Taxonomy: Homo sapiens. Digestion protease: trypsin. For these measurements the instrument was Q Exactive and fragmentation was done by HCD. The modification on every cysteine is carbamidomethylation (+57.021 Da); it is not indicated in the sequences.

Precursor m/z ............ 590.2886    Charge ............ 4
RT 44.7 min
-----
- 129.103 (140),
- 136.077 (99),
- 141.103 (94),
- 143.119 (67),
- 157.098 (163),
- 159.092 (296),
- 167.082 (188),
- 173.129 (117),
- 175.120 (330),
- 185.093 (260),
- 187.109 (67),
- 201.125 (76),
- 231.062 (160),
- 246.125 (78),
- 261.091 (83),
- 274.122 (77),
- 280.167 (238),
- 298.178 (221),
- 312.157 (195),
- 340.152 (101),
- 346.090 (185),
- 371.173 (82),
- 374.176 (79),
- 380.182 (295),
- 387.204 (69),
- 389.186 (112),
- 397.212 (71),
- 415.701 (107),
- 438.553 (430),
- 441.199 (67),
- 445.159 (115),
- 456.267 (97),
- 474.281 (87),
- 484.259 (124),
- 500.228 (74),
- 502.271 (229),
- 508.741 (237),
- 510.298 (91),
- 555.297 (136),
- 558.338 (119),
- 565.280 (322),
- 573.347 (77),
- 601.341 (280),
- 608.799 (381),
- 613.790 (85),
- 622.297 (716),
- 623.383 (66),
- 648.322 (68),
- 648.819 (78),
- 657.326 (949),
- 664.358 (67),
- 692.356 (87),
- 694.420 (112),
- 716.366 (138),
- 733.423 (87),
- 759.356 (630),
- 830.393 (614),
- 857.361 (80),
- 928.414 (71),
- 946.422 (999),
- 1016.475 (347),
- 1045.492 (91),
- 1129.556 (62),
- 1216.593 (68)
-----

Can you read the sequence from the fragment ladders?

The precursor's neutral mass is 2357.125 Da, given m/z 590.2886 and charge 4+.

The y-ion series, read from the C-terminus, with a start of 19.018 (water plus a proton):
y1 175.120: +156.102 = R
y? 565.280: +390.160 = an unassigned stretch
y? 622.297: +57.017 = G
y? 759.356: +137.059 = H
y? 830.393: +71.037 = A
y? 1016.475: +186.082 = W
y? 1129.556: +113.081 = L/I
y? 1216.593: +87.037 = S
Last y -> MH+ (whole peptide): 1141.54 = an unassigned stretch

The b series goes from the N-terminus, and its starting value is a proton (1.007):
b? 389.186: +388.179 = an unassigned stretch
b? 502.271: +113.085 = L/I
b? 601.341: +99.070 = V
b? 716.366: +115.025 = D
b? 946.422: +230.056 = tentatively D + D
b? 1045.492: +99.070 = V

Joining the ladders at b 1045.492 and y 1216.593: 97.05 = P

From these steps alone: {388.179}LVD{230.056}VPSLWAHG{390.160}R. Each L may be isoleucine.

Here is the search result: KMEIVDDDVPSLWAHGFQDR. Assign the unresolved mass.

Gap 388.179 -> KME (388.178)
Gap 230.056 -> DD (230.054)
Gap 390.160 -> FQD (390.154)
Total: 2357.111 Da calculated, 2357.125 Da from the precursor.

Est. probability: 99%
Ion assignments: {"175.120": "y1 +R", "565.280": "y4 +FQD", "622.297": "y5 +G", "759.356": "y6 +H", "380.182": "y6^2", "830.393": "y7 +A", "415.701": "y7^2", "1016.475": "y8 +W", "508.741": "y8^2", "1129.556": "y9 +L", "1216.593": "y10 +S", "608.799": "y10^2", "657.326": "y11^2 +P", "438.553": "y11^3", "389.186": "b3 +KME", "502.271": "b4 +I", "601.341": "b5 +V", "716.366": "b6 +D", "946.422": "b8 +DD", "1045.492": "b9 +V", "500.228": "y8-NH3^2", "648.322": "y11-H2O^2", "371.173": "b3-H2O", "484.259": "b4-H2O", "928.414": "b8-H2O", "573.347": "a5", "157.098": "internal PS-CO", "167.082": "internal PS-H2O", "173.129": "internal SL-CO", "185.093": "internal PS", "201.125": "internal SL", "231.062": "internal DD", "261.091": "internal ME", "280.167": "internal PSL-H2O", "298.178": "internal PSL", "312.157": "internal DVP", "346.090": "internal DDD", "374.176": "internal MEI", "387.204": "internal SLW", "445.159": "internal VDDD", "555.297": "internal PSLWA", "692.356": "internal PSLWAH", "159.092": "imm(W)", "648.819": "y11-H2O^2 iso1"}